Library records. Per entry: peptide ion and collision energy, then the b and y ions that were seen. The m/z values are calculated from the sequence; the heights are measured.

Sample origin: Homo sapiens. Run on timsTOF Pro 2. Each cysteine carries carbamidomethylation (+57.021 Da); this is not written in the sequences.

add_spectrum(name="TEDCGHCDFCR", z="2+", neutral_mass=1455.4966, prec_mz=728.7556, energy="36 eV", msms=[(597.2449, 100, "y4"), (1226.4136, 97, "y9"), (894.3345, 62, "y6"), (757.2756, 57, "y5"), (951.3560, 47, "y7"), (482.2180, 35, "y3")])

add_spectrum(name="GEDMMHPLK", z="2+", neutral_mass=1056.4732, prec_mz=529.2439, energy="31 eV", msms=[(494.3085, 100, "y4"), (357.2496, 98, "y3"), (871.4164, 48, "y7"), (302.0983, 39, "b3"), (625.3490, 35, "y5"), (756.3895, 35, "y6"), (260.1969, 24, "y2"), (798.2909, 20, "b7"), (701.2382, 17, "b6")])

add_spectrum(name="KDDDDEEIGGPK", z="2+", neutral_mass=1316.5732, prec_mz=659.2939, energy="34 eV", msms=[(844.4047, 100, "y8"), (1074.4586, 63, "y10"), (244.1656, 61, "y2"), (358.2085, 49, "y4"), (244.1292, 39, "b2"), (471.2926, 37, "y5"), (1074.4222, 34, "b10"), (960.3793, 33, "b8"), (600.3351, 31, "y6"), (1189.4855, 28, "y11")])

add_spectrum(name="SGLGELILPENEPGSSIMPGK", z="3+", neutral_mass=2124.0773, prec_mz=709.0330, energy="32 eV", msms=[(728.3610, 100, "y14^2"), (437.2286, 95, "y9^2"), (671.8190, 78, "y13^2"), (301.1870, 73, "y3"), (670.3770, 68, "b7"), (632.3436, 65, "y6"), (557.2930, 59, "b6"), (1252.6420, 58, "b12"), (873.4499, 51, "y9"), (783.4611, 15, "b8"), (776.3971, 9, "y8"), (1002.4924, 8, "y10")])

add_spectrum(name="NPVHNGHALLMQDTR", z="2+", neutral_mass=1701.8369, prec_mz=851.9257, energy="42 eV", msms=[(562.2732, 100, "b5"), (827.3907, 71, "b8"), (448.2303, 60, "b4"), (947.4979, 56, "y8"), (1141.5782, 55, "y10"), (519.2521, 52, "y4"), (876.4608, 37, "y7"), (763.3767, 34, "y6"), (276.1666, 32, "y2"), (940.4748, 30, "b9"), (1392.6801, 28, "y12"), (1255.6212, 27, "y11"), (650.2927, 25, "y5"), (1427.6848, 22, "b13")])

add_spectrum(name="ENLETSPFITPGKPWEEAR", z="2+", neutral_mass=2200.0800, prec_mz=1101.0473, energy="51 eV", msms=[(486.2195, 100, "b4"), (357.1768, 96, "b3"), (1170.5902, 80, "y10"), (771.3519, 54, "b7"), (787.3734, 44, "y6"), (1069.5425, 33, "y9")])

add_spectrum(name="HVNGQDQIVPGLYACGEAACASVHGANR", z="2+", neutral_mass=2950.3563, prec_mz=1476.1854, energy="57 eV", msms=[(536.2576, 100, "b5"), (740.3798, 87, "y7"), (811.4169, 70, "y8"), (892.4272, 67, "b8"), (991.4955, 61, "b9"), (651.2845, 54, "b6"), (971.4476, 23, "y9")])